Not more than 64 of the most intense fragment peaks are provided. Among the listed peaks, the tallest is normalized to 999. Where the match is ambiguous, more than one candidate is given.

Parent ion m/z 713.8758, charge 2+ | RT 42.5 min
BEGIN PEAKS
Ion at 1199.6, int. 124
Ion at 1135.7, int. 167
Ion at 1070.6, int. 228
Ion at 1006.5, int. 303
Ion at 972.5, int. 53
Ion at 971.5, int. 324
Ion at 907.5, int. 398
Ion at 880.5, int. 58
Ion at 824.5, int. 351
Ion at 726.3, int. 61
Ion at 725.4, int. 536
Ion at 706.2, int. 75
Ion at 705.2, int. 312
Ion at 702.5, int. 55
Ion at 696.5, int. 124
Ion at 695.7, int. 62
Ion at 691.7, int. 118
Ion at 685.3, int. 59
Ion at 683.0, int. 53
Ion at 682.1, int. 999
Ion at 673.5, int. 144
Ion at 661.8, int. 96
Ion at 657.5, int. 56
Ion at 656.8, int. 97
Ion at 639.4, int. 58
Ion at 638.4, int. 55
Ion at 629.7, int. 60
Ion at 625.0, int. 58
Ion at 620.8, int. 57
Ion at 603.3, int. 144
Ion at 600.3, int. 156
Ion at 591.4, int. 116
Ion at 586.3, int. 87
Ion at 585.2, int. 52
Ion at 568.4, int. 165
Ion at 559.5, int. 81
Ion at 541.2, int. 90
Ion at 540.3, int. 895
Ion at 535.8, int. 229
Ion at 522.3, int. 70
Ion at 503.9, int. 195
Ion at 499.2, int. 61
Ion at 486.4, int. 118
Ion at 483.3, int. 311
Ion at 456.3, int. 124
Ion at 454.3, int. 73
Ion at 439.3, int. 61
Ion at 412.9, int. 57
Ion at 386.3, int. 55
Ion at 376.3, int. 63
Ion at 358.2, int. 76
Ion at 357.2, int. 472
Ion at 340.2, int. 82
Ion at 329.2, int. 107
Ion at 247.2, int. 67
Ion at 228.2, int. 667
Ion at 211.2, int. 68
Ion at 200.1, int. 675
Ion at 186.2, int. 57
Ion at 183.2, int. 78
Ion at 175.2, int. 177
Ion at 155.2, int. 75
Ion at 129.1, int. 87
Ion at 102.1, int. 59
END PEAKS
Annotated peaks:
175.2 → y1
200.1 → a2
211.2 → b2-17
228.2 → b2
329.2 → y3 or a3
340.2 → b3-17
357.2 → b3
358.2 → b3+i
386.3 → y4
412.9 → y8(2+)
439.3 → b4-17
456.3 → b4
483.3 → y5
486.4 → y9(2+)
522.3 → y6-18
535.8 → y10(2+)
540.3 → y6
541.2 → y6+i
585.2 → b5-18
586.3 → b5-17
591.4 → y11-18(2+)
600.3 → y11(2+)
603.3 → b5
656.8 → y12(2+)
685.3 → b6-17
702.5 → b6
705.2 → precursor-18(2+)
725.4 → y7
726.3 → y7+i
824.5 → y8
971.5 → y9
972.5 → y9+i
1070.6 → y10
1199.6 → y11
Leading candidate: NLEVM[Oxidation]VK[Carbamidomethyl]GPGPGR
Match confidence: likely

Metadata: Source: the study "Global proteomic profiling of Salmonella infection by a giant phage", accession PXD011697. Experimental condition: organism: Salmonella enterica serovar Typhimurium; material: cells; medium: M9CA medium with glucose. The protease here was trypsin. Tandem mass spectra were obtained on Orbitrap Fusion Lumos. Fragment tolerance: 0.5 m/z.